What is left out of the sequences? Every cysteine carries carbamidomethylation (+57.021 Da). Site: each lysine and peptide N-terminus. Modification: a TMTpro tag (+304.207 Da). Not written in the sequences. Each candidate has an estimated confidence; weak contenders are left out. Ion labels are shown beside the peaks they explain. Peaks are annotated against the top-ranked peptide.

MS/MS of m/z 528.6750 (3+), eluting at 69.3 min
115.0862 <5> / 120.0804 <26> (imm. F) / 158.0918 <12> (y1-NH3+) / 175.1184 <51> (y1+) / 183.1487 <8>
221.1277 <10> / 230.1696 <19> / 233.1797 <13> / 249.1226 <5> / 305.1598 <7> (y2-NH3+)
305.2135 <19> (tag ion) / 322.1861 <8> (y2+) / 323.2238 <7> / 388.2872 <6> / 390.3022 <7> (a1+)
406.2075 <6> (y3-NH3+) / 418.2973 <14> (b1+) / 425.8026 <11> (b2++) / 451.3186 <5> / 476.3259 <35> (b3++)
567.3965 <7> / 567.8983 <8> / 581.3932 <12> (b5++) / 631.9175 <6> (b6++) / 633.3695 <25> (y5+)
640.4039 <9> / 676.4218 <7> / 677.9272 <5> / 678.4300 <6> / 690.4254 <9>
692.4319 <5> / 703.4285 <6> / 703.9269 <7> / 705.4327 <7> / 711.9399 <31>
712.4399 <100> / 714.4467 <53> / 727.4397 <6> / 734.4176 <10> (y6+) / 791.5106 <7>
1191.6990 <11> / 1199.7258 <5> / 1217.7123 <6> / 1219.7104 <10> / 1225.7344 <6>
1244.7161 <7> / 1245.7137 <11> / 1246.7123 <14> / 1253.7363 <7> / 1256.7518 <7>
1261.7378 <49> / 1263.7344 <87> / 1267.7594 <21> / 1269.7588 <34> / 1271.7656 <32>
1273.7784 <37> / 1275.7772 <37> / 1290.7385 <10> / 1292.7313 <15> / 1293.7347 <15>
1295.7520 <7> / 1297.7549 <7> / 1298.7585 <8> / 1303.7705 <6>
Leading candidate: LKTPITFR
Confidence: almost certain
Mods: only the fixed ones
Calculated monoisotopic mass: 1583.0056 Da
Intensity explained: 24%
Bonds covered: 6 of 7
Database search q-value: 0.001
Protein: Coagulation factor X (F10, P00742)
Measured neutral mass: 1583.003 Da
Order not fixed by the main ion series: P4-I5

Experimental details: Source organism: Homo sapiens. The proteins were cleaved with trypsin. These are HCD spectra acquired on Orbitrap Exploris 480.